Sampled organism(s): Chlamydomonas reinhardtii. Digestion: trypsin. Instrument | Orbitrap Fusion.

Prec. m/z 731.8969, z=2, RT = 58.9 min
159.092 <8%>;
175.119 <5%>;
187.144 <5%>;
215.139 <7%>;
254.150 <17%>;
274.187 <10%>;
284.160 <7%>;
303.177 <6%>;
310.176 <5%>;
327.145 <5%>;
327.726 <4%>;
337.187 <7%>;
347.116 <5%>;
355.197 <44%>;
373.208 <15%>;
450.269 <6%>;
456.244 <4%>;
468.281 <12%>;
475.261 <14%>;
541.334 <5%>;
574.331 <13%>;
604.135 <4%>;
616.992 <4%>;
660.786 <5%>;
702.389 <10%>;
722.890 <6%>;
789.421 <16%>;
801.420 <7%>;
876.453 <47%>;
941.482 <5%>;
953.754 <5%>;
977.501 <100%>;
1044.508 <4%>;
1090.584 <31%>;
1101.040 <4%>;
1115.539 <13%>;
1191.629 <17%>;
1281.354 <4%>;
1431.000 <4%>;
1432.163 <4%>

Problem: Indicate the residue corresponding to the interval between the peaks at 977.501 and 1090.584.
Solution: The gap equals 113.083 and corresponds to leucine or isoleucine (L/I), which has a residue mass of 113.084.

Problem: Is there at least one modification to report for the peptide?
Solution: No, there is none to report.

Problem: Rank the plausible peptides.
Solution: ASLTITSSQVTAQR
Assignment confidence: 0.99

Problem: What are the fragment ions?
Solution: 175.119 y1 | 187.144 internal-LT-CO | 215.139 internal-LT | 254.150 b3-H2O | 303.177 y2 | 355.197 b4-H2O | 373.208 b4 | 468.281 b5-H2O | 475.261 y4 | 574.331 y5 | 702.389 y6 | 722.890 p-H2O²⁺ | 789.421 y7 | 876.453 y8 | 977.501 y9 | 1090.584 y10 | 1191.629 y11